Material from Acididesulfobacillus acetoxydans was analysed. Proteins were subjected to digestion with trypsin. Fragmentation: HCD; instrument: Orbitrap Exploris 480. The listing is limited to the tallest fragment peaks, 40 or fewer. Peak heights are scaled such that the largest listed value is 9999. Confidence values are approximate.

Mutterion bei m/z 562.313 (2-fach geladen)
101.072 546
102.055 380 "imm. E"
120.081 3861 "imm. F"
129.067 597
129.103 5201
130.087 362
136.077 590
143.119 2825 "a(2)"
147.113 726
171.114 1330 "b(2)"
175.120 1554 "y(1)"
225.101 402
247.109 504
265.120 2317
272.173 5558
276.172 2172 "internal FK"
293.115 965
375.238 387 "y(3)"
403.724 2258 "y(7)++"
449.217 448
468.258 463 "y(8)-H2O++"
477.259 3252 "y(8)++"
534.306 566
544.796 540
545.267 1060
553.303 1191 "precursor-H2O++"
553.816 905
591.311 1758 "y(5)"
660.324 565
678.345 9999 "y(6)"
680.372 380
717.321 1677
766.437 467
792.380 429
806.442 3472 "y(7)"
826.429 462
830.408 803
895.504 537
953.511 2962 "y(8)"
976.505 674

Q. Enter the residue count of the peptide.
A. The peptide has 10 residues.

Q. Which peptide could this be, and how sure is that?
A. GIFKSSEVTR
Estimated probability: 99%